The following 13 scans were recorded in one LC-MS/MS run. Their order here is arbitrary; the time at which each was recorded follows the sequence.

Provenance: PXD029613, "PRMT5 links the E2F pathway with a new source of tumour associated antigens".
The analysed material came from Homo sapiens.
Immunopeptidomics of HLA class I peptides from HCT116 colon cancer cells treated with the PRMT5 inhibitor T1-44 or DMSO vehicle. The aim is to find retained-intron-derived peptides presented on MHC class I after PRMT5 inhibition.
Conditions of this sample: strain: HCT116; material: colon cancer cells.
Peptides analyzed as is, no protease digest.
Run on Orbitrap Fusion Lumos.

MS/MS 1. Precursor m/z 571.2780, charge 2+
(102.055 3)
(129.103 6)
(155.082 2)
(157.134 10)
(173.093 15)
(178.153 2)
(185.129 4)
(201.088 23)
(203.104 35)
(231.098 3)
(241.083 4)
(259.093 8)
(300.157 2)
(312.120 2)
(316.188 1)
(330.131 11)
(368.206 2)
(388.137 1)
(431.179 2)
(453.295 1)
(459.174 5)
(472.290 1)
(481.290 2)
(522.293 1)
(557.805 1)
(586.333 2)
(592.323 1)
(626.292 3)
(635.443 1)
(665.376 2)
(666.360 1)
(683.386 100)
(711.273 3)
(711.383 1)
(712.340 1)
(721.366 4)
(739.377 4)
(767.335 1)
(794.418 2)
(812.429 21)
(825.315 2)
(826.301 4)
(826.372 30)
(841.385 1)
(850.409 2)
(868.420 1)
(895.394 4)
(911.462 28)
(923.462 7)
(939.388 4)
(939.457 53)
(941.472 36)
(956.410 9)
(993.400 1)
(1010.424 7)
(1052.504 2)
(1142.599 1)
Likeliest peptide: AEEEPNRIPS
Conf.: very strong, 99%
Assigned peaks: 102.055: imm E, 173.093: a2, 201.088: b2, 203.104: y2, 231.098: internal-EE-CO, 241.083: internal-EE-H2O, 259.093: internal-EE, 312.120: b3-H2O, 316.188: y3, 330.131: b3, 368.206: internal-PNR, 388.137: internal-EEE, 431.179: a4, 459.174: b4, 472.290: y4, 481.290: internal-PNRI, 586.333: y5, 665.376: y6-H2O, 666.360: y6-NH3, 683.386: y6, 794.418: y7-H2O, 812.429: y7, 826.372: b7, 911.462: a8, 923.462: y8-H2O, 939.457: b8, 941.472: y8, 1052.504: y9-H2O
Likely interfering peptide: ALDESHNQNL (2+, m/z 570.77): 185.129: b2, 300.157: b3, 712.340: y6, 767.335: b7, 841.385: y7, 895.394: b8, 956.410: y8
RT (min): 35.9

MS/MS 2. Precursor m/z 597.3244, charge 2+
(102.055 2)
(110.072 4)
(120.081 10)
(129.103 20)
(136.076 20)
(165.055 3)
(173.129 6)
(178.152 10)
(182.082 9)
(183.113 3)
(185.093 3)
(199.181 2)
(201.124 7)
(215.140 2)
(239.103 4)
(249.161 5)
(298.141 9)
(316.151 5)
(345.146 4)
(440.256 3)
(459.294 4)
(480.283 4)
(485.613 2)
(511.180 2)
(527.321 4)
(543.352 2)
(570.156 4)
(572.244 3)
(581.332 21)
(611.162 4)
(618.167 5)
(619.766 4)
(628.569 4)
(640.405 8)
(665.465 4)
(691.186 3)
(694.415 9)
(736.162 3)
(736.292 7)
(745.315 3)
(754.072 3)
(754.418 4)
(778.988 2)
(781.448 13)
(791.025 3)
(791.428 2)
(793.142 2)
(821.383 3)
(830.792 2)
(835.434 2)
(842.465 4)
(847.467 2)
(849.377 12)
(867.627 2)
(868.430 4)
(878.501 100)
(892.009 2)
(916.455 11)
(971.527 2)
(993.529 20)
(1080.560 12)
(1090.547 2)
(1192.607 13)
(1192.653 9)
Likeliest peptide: LSDPSITKLGY
Conf.: very strong, 99%
Assigned peaks: 136.076: imm Y, 173.129: a2, 182.082: y1, 183.113: b2-H2O, 185.093: internal-PS, 201.124: b2, 215.140: internal-IT, 239.103: y2, 298.141: b3-H2O, 316.151: b3, 480.283: y4, 527.321: internal-PSITK, 581.332: y5, 640.405: internal-PSITKL, 694.415: y6, 781.448: y7, 842.465: b8, 878.501: y8, 993.529: y9, 1080.560: y10
RT (min): 59.8

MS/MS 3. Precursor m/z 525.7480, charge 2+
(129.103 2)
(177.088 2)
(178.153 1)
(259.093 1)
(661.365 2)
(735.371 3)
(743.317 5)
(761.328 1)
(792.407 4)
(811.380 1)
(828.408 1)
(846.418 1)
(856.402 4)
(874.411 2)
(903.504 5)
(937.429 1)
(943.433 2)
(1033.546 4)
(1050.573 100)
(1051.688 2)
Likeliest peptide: EEMTRNISA
Conf.: very strong, 99%
Assigned peaks: 177.088: y2, 259.093: b2, 661.365: y6, 743.317: b6-H2O, 761.328: b6, 792.407: y7, 846.418: a7, 856.402: b7-H2O, 874.411: b7, 943.433: b8-H2O
RT (min): 36.6

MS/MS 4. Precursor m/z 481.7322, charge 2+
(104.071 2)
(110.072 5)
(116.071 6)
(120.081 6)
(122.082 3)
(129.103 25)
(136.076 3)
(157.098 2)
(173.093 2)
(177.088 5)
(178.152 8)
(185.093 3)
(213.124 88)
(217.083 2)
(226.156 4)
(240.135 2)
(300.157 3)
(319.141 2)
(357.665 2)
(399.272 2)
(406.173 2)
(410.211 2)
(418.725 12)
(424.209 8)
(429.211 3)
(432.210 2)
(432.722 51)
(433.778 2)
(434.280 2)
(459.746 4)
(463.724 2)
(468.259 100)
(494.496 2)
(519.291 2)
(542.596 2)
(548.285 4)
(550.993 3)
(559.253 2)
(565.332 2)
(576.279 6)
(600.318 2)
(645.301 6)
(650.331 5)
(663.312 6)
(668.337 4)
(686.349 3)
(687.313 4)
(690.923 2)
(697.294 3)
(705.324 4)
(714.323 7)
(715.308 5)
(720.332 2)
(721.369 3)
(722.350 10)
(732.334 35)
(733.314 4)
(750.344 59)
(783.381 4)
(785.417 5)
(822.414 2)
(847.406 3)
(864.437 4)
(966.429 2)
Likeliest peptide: KENGFSSPP
Conf.: very strong, 99%
Assigned peaks: 116.071: y1, 120.081: imm F, 157.098: internal-SP-CO, 185.093: internal-SP, 213.124: y2, 240.135: b2-H2O, 300.157: y3, 319.141: internal-NGF, 406.173: internal-NGFS, 429.211: b4, 548.285: a5, 559.253: b5-NH3, 576.279: b5, 645.301: b6-H2O, 663.312: b6, 687.313: y7-H2O, 705.324: y7, 722.350: a7, 732.334: b7-H2O, 733.314: b7-NH3, 750.344: b7, 847.406: b8
RT (min): 34.0

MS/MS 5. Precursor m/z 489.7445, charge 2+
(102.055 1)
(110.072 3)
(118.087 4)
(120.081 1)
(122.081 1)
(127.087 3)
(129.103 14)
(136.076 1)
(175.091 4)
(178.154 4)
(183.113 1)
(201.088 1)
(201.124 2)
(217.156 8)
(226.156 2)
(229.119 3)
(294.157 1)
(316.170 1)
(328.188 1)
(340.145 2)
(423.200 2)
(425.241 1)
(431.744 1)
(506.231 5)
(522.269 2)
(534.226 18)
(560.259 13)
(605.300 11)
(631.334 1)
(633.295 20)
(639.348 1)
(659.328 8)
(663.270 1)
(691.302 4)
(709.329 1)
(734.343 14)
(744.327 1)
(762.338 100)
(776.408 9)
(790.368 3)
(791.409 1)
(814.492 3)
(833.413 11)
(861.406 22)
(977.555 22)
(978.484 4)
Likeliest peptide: AMHGHVEVV
Conf.: very strong, 99%
Assigned peaks: 102.055: imm E, 110.072: imm H, 118.087: y1, 175.091: a2, 201.124: internal-VE-CO, 217.156: y2, 229.119: internal-VE, 294.157: internal-GHV, 328.188: y3-H2O, 340.145: b3, 423.200: internal-GHVE, 506.231: a5, 534.226: b5, 605.300: a6, 633.295: b6, 639.348: y6, 734.343: a7, 744.327: b7-H2O, 762.338: b7, 776.408: y7, 833.413: a8, 861.406: b8, 978.484: parent
RT (min): 32.0

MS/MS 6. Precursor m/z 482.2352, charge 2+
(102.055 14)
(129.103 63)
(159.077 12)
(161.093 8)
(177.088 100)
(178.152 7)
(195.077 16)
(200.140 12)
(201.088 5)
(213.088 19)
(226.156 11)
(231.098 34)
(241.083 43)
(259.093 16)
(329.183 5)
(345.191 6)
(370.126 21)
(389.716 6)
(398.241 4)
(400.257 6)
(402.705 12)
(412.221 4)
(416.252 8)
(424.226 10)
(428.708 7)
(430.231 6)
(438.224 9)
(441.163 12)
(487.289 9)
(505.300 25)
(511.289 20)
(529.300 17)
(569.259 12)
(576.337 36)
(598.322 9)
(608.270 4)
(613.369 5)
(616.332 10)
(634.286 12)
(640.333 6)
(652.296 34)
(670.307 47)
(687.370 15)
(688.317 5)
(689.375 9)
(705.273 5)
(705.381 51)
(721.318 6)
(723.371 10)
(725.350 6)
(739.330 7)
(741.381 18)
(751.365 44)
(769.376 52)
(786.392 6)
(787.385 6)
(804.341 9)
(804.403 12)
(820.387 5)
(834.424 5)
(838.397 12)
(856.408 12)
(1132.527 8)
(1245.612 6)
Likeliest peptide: EEEAKTVSA
Conf.: very strong, 99%
Assigned peaks: 102.055: a1, 159.077: y2-H2O, 177.088: y2, 200.140: internal-AK, 201.088: internal-EA, 231.098: a2, 241.083: b2-H2O, 259.093: b2, 329.183: internal-EAK, 370.126: b3-H2O, 400.257: internal-AKTV, 416.252: internal-KTVS, 428.708: b8-H2O²⁺, 430.231: internal-EAKT, 441.163: b4-H2O, 487.289: y5-H2O, 505.300: y5, 569.259: b5-H2O, 576.337: y6, 670.307: b6-H2O, 687.370: y7-H2O, 688.317: b6, 705.381: y7, 769.376: b7-H2O, 787.385: b7, 834.424: y8, 856.408: b8-H2O
RT (min): 27.0

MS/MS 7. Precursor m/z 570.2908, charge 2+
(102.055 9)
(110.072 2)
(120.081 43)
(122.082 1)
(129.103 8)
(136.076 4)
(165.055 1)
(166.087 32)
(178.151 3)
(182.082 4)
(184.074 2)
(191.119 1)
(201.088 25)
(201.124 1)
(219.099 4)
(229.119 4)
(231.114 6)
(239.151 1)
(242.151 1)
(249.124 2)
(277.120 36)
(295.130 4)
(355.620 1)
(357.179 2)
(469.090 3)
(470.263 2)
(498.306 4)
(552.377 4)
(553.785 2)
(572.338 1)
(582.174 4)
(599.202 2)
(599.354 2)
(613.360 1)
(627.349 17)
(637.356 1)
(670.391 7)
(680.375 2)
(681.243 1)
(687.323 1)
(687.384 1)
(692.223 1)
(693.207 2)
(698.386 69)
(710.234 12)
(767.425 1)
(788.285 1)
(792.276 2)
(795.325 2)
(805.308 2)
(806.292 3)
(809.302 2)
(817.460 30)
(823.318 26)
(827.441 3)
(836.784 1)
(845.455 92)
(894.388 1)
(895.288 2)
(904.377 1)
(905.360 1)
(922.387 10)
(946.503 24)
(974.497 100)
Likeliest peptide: VRLEEAFEF
Conf.: very strong, 99%
Assigned peaks: 102.055: imm E, 120.081: imm F, 166.087: y1, 201.088: internal-EA, 239.151: b2-NH3, 277.120: y2-H2O, 295.130: y2, 498.306: b4, 599.354: a5, 627.349: b5, 670.391: a6, 680.375: b6-H2O, 698.386: b6, 817.460: a7, 827.441: b7-H2O, 845.455: b7, 946.503: a8, 974.497: b8
RT (min): 73.0

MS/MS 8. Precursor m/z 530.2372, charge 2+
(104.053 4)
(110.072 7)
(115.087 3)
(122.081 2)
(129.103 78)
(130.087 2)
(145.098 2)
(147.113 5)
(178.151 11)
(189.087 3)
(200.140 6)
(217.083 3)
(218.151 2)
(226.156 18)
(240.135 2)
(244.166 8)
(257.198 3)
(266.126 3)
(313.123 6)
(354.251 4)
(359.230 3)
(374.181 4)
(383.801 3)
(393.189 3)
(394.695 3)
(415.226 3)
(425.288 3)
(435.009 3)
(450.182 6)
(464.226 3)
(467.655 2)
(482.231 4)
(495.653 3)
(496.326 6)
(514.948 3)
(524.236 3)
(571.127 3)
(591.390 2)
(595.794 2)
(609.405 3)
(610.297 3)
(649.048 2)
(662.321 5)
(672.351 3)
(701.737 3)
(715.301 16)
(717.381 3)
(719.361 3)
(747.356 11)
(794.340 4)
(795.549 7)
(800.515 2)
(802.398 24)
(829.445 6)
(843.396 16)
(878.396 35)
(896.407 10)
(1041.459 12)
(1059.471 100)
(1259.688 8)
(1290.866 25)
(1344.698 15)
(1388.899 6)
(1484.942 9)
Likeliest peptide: SEKHQHMY
Conf.: very strong, 99%
Assigned peaks: 104.053: imm M, 110.072: imm H, 189.087: a2, 217.083: b2, 313.123: y2, 374.181: b6²⁺, 450.182: y3, 464.226: b4-H2O, 610.297: b5, 715.301: y5, 719.361: a6, 747.356: b6, 843.396: y6, 878.396: b7, 1059.471: parent
RT (min): 22.8

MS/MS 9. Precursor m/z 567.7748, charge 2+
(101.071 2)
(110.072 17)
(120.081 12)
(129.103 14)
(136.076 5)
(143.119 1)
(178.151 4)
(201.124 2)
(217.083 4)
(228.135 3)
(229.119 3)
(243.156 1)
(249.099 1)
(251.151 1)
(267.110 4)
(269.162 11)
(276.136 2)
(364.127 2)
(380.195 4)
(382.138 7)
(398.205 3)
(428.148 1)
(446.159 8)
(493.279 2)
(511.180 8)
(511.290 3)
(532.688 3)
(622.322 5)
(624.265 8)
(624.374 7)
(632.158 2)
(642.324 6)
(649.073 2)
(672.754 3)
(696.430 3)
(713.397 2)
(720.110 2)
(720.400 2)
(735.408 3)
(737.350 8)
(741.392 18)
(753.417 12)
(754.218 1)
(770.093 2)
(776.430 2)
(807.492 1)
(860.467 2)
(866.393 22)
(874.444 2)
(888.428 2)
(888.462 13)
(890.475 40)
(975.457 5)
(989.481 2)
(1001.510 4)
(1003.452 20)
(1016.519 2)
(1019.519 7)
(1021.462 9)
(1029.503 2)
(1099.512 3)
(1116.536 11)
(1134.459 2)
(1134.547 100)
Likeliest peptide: DEHELLEHL
Conf.: very strong, 99%
Assigned peaks: 110.072: imm H, 217.083: a2, 249.099: internal-EH-H2O, 251.151: y2-H2O, 267.110: internal-EH, 269.162: y2, 364.127: b3-H2O, 380.195: y3-H2O, 382.138: b3, 398.205: y3, 493.279: y4-H2O, 511.180: b4, 511.290: y4, 624.265: b5, 624.374: y5, 735.408: y6-H2O, 737.350: b6, 753.417: y6, 866.393: b7, 890.475: y7, 975.457: a8, 1001.510: y8-H2O, 1003.452: b8, 1019.519: y8, 1134.547: parent
RT (min): 59.2

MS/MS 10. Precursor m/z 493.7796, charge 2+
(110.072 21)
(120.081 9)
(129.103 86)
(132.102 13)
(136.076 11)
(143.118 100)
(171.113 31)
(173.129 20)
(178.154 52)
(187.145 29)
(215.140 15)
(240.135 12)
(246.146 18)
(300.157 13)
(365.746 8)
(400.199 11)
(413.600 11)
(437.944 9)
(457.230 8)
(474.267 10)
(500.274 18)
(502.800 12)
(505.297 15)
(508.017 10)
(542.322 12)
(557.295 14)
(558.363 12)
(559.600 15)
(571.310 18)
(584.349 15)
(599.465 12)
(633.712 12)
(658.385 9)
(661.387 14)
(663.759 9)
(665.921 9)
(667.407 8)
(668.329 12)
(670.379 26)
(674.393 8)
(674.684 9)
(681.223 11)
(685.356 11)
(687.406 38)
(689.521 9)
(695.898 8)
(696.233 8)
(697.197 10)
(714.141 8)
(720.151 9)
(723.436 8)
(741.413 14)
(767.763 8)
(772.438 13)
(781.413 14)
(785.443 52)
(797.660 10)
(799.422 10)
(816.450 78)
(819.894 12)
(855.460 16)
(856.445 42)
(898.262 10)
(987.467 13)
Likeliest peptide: GLEEKIANL
Conf.: very strong, 99%
Assigned peaks: 132.102: y1, 143.118: a2, 171.113: b2, 246.146: y2, 300.157: b3, 500.274: internal-LEEK, 557.295: b5, 558.363: y5, 670.379: b6, 687.406: y6, 741.413: b7, 799.422: y7-NH3, 816.450: y7, 855.460: b8
RT (min): 59.3

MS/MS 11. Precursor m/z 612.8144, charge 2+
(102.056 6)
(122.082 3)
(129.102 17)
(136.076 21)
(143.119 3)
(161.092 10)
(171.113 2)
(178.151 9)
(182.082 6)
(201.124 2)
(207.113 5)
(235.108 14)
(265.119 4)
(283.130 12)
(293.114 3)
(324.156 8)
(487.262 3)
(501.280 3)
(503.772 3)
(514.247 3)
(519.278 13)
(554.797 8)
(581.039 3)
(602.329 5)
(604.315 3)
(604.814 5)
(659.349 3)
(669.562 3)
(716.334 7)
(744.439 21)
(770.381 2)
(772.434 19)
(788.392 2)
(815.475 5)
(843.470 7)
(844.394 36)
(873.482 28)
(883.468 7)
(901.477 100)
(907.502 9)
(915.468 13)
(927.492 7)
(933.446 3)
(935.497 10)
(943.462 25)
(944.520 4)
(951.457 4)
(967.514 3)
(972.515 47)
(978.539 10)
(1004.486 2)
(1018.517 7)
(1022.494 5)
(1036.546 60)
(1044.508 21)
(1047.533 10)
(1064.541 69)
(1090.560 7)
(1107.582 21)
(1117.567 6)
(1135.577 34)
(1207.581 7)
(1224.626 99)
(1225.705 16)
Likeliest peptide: REKSTGLEYAA
Conf.: very strong, 99%
Assigned peaks: 102.056: imm E, 136.076: imm Y, 161.092: y2, 324.156: y3, 501.280: b4, 602.329: b5, 659.349: b6, 744.439: a7, 772.434: b7, 873.482: a8, 883.468: b8-H2O, 901.477: b8, 1036.546: a9, 1064.541: b9, 1107.582: a10, 1117.567: b10-H2O, 1135.577: b10, 1224.626: parent
RT (min): 32.7

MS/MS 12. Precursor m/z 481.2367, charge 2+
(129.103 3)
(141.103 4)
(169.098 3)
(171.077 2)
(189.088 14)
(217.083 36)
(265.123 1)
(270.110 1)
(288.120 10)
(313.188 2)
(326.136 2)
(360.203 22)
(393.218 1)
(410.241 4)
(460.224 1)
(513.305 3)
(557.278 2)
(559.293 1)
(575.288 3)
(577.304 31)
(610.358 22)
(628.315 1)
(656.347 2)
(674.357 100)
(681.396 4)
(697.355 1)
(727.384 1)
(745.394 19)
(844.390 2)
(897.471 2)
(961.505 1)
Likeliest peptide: SEAPPSKM[Oxidation]V
Conf.: very strong, 99%
Assigned peaks: 141.103: internal-AP-CO, 169.098: internal-AP, 189.088: a2, 217.083: b2, 265.123: y2, 270.110: b3-H2O, 288.120: b3, 313.188: internal-PSK, 393.218: y3, 410.241: internal-PPSK, 460.224: internal-PSKM[Oxidation], 513.305: y5-CH4SO, 557.278: internal-PPSKM[Oxidation], 559.293: y5-H2O, 577.304: y5, 610.358: y6-CH4SO, 656.347: y6-H2O, 674.357: y6, 681.396: y7-CH4SO, 697.355: b7, 727.384: y7-H2O, 745.394: y7, 844.390: b8
RT (min): 27.6

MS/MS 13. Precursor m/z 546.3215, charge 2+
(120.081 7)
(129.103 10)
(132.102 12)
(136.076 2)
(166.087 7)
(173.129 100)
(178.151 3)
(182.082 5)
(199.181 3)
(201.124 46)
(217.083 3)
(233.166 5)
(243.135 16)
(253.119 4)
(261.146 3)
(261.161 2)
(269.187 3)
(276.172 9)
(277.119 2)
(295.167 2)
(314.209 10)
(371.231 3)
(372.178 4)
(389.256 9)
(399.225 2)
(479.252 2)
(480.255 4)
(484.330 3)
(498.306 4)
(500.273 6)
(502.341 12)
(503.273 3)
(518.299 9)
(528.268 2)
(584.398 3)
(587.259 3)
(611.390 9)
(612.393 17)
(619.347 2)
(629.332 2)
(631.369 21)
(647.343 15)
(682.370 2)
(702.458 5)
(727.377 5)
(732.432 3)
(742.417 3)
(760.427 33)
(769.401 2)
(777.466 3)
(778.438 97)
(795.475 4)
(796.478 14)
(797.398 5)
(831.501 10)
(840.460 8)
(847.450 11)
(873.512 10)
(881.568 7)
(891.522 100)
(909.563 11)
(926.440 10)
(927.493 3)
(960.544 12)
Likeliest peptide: SLIFKLEEL
Conf.: very strong, 99%
Assigned peaks: 120.081: imm F, 132.102: y1, 173.129: a2, 201.124: b2, 233.166: internal-IF-CO, 243.135: y2-H2O, 261.146: y2, 261.161: internal-IF, 276.172: internal-FK, 314.209: b3, 371.231: internal-KLE, 372.178: y3-H2O, 389.256: internal-IFK, 500.273: internal-KLEE, 502.341: internal-LIFK, 503.273: y4, 518.299: internal-FKLE, 631.369: y5, 702.458: b6, 760.427: y6-H2O, 778.438: y6, 831.501: b7, 873.512: y7-H2O, 891.522: y7, 960.544: b8
Likely interfering peptide: RIDLIPSLY (2+, m/z 545.32): 182.082: y1, 295.167: y2, 479.252: y4, 498.306: b4, 611.390: b5, 795.475: b7
RT (min): 79.7